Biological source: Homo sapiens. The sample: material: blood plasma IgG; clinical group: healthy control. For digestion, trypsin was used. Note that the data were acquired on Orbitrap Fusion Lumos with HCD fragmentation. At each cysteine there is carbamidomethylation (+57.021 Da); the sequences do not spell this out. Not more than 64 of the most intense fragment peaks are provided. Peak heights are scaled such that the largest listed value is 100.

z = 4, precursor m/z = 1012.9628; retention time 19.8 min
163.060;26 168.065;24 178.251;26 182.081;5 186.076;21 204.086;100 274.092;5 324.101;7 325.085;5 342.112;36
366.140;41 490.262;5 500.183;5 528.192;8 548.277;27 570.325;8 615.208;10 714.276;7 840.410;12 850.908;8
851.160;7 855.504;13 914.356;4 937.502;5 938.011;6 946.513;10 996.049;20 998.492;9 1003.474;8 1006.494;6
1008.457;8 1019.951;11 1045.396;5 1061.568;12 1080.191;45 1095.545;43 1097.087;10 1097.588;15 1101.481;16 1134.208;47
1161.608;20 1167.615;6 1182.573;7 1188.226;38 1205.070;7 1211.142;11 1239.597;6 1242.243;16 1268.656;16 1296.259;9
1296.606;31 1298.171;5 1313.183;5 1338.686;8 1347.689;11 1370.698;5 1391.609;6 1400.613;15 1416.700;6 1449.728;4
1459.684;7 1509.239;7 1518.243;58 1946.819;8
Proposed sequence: TIDRLAGKPTHVN(HexNAc2Hex5)VSVVMAEVDGTCY - 0.90
Molecular formula: C167H274N36O75S2
Mass error: +1.1 ppm
Intensity explained: 51%
Bond coverage: 8 of 25
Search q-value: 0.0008
From protein: Isoform 1 of Immunoglobulin heavy constant alpha 1 (IGHA1, P01876-1)
Taxon: Homo sapiens
Precursor neutral mass: 4047.822 Da
What each peak is:
163.060;26 [?] 168.065;24 [oxonium HexNAc-2H2O] 178.251;26 [?] 182.081;5 [y1] 186.076;21 [oxonium HexNAc-H2O] 204.086;100 [oxonium HexNAc] 274.092;5 [?] 324.101;7 [y2-H2O] 325.085;5 [?] 342.112;36 [y2]
366.140;41 [oxonium HexHexNAc] 490.262;5 [?] 500.183;5 [y4] 528.192;8 [oxonium Hex2HexNAc] 548.277;27 [?] 570.325;8 [?] 615.208;10 [y5] 714.276;7 [y6] 840.410;12 [?] 850.908;8 [Y3++++]
851.160;7 [Y3++++ isotope] 855.504;13 [b8] 914.356;4 [y8] 937.502;5 [?] 938.011;6 [?] 946.513;10 [?] 996.049;20 [?] 998.492;9 [?] 1003.474;8 [?] 1006.494;6 [?]
1008.457;8 [?] 1019.951;11 [?] 1045.396;5 [y9] 1061.568;12 [?] 1080.191;45 [Y2+++] 1095.545;43 [?] 1097.087;10 [?] 1097.588;15 [?] 1101.481;16 [?] 1134.208;47 [Y3+++]
1161.608;20 [?] 1167.615;6 [?] 1182.573;7 [?] 1188.226;38 [Y4+++] 1205.070;7 [?] 1211.142;11 [?] 1239.597;6 [?] 1242.243;16 [Y5+++] 1268.656;16 [?] 1296.259;9 [?]
1296.606;31 [?] 1298.171;5 [?] 1313.183;5 [?] 1338.686;8 [?] 1347.689;11 [?] 1370.698;5 [?] 1391.609;6 [?] 1400.613;15 [?] 1416.700;6 [Y0++] 1449.728;4 [?]
1459.684;7 [?] 1509.239;7 [?] 1518.243;58 [Y1++] 1946.819;8 [?]